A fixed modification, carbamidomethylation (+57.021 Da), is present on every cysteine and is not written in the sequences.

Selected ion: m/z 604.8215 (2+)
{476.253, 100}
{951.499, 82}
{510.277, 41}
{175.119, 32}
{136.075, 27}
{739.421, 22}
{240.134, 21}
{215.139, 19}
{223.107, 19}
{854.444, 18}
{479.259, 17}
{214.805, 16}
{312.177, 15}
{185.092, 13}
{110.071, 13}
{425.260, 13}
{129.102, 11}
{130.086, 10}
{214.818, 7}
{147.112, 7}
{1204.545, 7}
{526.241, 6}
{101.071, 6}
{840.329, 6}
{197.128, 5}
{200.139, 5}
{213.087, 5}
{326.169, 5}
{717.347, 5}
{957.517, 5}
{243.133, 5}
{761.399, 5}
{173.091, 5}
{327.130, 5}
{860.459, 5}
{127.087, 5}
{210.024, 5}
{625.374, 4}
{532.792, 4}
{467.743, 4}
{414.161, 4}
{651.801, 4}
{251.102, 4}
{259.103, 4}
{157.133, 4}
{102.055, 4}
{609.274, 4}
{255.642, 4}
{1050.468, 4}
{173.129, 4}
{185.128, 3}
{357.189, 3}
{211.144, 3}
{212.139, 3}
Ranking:
* GSLPDNSILHR (99%)
Modifications: none
Calculated monoisotopic mass: 1207.6309 Da
Precursor error: -2.1 ppm
Share of listed intensity explained: 55%
Bond coverage: 8 of 10
Protein match: Sorbin and SH3 domain-containing protein 2 (Sorbs2, Q3UTJ2)
Protein's organism: Mus musculus
Stretches of unproven order: G1-S2, S7-I8
Peaks accounted for: 110.071 imm H | 175.119 y1+ | 185.092 internal PD-CO | 211.144 internal LP | 213.087 internal PD | 240.134 b3-H2O+ | 312.177 y2+ | 326.169 internal LPD | 327.130 internal PDN | 414.161 internal PDNS | 425.260 y3+ | 467.743 y8-NH3++ | 476.253 y8++ | 532.792 y9++ | 625.374 y5+ | 739.421 y6+ | 854.444 y7+ | 951.499 y8+

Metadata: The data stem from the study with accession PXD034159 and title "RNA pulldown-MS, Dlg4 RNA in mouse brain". Species: Mus musculus. Sample conditions: material: brain lysate; extract: RNA pulldown eluate (biotin elution). Enzymatic digestion was performed using trypsin. Recorded on Q Exactive HF.